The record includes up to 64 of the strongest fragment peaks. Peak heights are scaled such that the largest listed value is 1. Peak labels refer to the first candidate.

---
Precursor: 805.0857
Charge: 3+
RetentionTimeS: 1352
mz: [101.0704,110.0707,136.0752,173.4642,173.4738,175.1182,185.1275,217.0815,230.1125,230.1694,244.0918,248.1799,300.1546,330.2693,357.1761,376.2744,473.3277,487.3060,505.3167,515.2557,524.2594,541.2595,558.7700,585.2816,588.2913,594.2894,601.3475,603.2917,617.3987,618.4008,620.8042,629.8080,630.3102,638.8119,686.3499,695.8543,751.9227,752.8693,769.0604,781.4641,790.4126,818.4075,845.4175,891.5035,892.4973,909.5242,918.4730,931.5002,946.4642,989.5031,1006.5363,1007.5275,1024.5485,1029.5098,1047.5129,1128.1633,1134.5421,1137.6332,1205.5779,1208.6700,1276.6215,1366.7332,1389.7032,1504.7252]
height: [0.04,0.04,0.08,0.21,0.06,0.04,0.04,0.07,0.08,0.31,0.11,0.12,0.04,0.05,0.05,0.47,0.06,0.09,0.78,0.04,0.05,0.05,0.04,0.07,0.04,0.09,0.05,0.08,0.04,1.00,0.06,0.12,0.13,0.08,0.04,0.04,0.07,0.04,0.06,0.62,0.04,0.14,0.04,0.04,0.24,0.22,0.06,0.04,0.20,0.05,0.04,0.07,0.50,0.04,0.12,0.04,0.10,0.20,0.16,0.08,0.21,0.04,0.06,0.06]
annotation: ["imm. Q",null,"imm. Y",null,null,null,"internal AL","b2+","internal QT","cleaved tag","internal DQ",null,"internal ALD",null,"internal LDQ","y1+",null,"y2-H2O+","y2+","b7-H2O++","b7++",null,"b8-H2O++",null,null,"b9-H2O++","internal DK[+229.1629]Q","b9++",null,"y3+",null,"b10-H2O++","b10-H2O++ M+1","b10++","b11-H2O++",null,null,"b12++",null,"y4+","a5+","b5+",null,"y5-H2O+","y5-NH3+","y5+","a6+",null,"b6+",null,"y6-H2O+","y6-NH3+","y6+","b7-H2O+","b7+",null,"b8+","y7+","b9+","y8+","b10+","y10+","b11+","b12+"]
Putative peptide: TDEDK[+229.1629]QTSAALDQYLEK[+229.1629]
Probability: 99%
PTMs: a TMT 6/10/11-plex tag on K5 and a TMT 6/10/11-plex tag on K17; Molecular formula: C98[13C]8H171N23[15N]2O38; Mass error: -3.0 ppm; Explained intensity: 86%; Bonds covered: 13 of 16; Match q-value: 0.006; Measured neutral mass: 2412.235 Da; Stretches of unproven order: T1-D2, E3-K5

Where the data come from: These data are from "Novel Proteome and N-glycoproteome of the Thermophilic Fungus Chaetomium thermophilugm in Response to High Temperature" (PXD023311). Sample: Thermochaetoides thermophila. Sample details: strain: CGMCC 3.17990; material: mycelium; medium: CCM medium; time: 3 days growth; temperature: 30, 50 and 55 °C mixed in one TMT set; fraction: 4. Peptides were produced with trypsin as the protease. Spectra were recorded on Q Exactive Plus using HCD fragmentation.